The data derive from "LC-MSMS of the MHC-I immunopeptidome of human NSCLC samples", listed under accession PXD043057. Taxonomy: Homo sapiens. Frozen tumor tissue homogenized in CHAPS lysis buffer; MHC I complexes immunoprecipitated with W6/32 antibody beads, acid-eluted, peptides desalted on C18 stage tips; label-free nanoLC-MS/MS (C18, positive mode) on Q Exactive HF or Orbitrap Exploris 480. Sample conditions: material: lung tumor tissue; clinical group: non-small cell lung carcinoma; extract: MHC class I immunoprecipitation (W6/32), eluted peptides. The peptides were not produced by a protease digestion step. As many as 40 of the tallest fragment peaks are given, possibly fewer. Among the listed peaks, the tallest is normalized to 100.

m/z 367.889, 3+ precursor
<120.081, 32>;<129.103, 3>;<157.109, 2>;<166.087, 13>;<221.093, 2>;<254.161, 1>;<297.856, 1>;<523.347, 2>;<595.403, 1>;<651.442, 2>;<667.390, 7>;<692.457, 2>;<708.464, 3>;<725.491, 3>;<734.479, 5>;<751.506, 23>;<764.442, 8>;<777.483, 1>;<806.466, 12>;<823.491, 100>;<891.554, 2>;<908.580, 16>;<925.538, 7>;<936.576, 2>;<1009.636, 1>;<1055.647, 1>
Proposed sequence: RPIRKGDIF [high, 99%]
Modified residues: none
Elemental formula: C50H84N16O12
Calculated monoisotopic mass: 1100.6455 Da
Bonds covered: 6 of 8
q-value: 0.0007
Taxon: Homo sapiens
Residues the ladder does not order: R1-P2, I3-R4
Ion assignments: Imm-F at 120.081, y1 at 166.087, b2 at 254.161, b4 at 523.347, b5 at 651.442, internal-PIRKGD at 667.390, b6 at 708.464, b7-NH3 at 806.466, b7 at 823.491, a8 at 908.580, b8 at 936.576